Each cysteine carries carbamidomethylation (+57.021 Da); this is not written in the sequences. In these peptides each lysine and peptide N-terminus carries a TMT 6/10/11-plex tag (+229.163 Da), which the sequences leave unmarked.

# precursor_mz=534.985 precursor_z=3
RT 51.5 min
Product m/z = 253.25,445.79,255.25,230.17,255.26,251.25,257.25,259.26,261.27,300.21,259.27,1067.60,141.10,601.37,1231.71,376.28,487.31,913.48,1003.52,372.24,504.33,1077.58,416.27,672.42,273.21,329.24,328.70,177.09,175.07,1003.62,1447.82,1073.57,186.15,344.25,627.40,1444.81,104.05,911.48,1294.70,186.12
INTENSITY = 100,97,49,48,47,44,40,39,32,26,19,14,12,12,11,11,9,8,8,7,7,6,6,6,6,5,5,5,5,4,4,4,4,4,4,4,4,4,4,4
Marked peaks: y1 (376.28); y8 (1231.71); b2 (372.24); y3-NH3²⁺ (416.27); a1 (273.21); a2 (344.25); whole tag (230.17)
Candidate sequences:
1. AAPGGGDDKK (60%)

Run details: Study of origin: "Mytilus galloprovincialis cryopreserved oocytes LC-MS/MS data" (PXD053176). Source organism: Mytilus galloprovincialis. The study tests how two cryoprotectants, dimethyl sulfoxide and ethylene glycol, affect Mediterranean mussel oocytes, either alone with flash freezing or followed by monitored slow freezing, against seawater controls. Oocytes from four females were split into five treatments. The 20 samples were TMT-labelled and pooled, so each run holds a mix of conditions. Recorded for this sample: material: oocytes; multiplexed conditions: seawater control, DMSO 1.5 M, ethylene glycol 1.5 M, each cryoprotectant with flash freezing or monitored slow freezing; fraction: 3. Peptides were produced with trypsin as the protease. Acquired on LTQ Orbitrap Elite.